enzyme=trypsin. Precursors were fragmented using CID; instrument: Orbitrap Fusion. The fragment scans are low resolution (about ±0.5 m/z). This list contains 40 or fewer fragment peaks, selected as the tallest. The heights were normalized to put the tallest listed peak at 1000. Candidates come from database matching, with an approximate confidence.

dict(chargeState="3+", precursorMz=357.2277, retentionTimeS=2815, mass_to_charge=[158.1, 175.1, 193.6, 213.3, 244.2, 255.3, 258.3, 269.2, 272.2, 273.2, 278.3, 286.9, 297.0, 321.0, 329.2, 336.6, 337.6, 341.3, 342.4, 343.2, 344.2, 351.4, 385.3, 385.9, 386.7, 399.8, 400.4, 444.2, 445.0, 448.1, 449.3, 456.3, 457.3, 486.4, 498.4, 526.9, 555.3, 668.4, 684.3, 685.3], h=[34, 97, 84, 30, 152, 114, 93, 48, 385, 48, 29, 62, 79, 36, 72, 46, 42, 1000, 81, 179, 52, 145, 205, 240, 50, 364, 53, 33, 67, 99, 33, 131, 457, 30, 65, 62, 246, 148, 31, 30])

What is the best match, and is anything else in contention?
1) [+229.1629]-REGLIPR - 0.99

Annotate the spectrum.
158.1 = y_1-NH3, 175.1 = y_1, 258.3 = b_2²⁺, 272.2 = y_2, 278.3 = y_5²⁺, 351.4 = prec-H2O³⁺, 385.3 = y_3, 399.8 = b_5²⁺, 448.1 = b_6²⁺, 498.4 = y_4, 555.3 = y_5, 668.4 = b_4-NH3

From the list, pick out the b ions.
b2, b5 and b6.